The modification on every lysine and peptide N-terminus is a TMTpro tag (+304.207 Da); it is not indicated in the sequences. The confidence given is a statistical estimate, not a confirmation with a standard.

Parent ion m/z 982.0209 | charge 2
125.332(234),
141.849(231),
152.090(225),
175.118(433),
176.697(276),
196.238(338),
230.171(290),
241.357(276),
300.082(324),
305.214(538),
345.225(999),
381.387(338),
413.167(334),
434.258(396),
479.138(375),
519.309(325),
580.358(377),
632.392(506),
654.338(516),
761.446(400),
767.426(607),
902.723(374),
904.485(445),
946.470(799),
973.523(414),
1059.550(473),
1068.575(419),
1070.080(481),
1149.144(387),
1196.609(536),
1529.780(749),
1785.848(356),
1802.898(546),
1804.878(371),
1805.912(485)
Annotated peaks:
175.118,y1 +R
946.470,y9
1059.550,y10 +I
1196.609,y11 +H
1529.780,y14 +GYL
434.258,b1 +E
654.338,b3 +GY
767.426,b4 +L
904.485,b5 +H
305.214,whole tag
Top hit: EGYLHIGGTTQQAQR
Estimated probability: 90%
Alternatives: none
Formula: C78[13C]7H136N24[15N]2O27
Calculated mass: 1962.0244 Da
Mass error: +1.5 ppm
Matched intensity: 36%
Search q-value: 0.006
Protein match: Carboxylesterase 1F (Ces1f, Q91WU0)
Taxon: Mus musculus
Measured neutral mass: 1962.027 Da
Residues the ladder does not order: G2-Y3, G7-Q14

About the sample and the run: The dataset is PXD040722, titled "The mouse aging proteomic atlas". Species sampled: Mus musculus. Sample conditions: strain: C57BL/6J; genotype: wild type; mixed in run: ages 6, 15, 24 and 30 months. Proteolysis was carried out with trypsin. Which instrument? Orbitrap Fusion Lumos.